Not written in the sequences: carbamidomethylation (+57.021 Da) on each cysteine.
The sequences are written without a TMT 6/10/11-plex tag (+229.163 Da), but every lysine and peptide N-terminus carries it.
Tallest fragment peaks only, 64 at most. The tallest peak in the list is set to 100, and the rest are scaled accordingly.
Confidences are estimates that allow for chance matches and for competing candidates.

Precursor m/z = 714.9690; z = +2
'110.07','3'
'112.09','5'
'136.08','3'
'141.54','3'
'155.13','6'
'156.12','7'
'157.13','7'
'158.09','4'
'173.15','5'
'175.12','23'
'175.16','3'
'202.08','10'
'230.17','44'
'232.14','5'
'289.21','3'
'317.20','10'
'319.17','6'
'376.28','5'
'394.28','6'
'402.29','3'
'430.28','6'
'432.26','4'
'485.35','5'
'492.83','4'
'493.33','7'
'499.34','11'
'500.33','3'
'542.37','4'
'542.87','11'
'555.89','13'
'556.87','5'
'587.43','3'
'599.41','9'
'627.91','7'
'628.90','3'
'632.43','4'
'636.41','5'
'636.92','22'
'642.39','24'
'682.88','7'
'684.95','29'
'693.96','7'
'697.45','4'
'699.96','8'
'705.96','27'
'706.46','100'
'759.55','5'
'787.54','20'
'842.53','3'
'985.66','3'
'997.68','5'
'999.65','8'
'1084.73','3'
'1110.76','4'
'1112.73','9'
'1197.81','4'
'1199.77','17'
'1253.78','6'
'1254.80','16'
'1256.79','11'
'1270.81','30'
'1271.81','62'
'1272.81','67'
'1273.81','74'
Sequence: SLKPILSGR - leaning, 65% or SIKPILSGR - doubtful, 35%
I/L variants: identical fragment masses.
Ions assigned, taking the likeliest candidate: 175.12 -> y1 +R, 232.14 -> y2 +G, 319.17 -> y3 +S, 432.26 -> y4 +L, 642.39 -> y6 +PI, 999.65 -> y7 +K, 500.33 -> y7 2+, 1112.73 -> y8 +L, 556.87 -> y8 2+, 317.20 -> b1 +S, 430.28 -> b2 +L, 787.54 -> b3 +K, 997.68 -> b5 +PI, 499.34 -> b5 2+, 1110.76 -> b6 +L, 555.89 -> b6 2+, 1197.81 -> b7 +S, 599.41 -> b7 2+, 627.91 -> b8 2+ +G, 158.09 -> y1-NH3, 289.21 -> a1, 402.29 -> a2, 759.55 -> a3, 705.96 -> p-H2O 2+, 706.46 -> p-NH3 2+, 112.09 -> imm R-NH3, 230.17 -> cleaved tag

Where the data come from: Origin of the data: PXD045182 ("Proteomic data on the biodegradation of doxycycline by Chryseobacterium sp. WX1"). The sample originates from Chryseobacterium sp. P567. Conditions of this sample: strain: WX1; material: cells; time: 24 h; medium: doxycycline degradation medium. Digestion enzyme: trypsin. Precursors were fragmented using HCD; instrument: Orbitrap Exploris 480.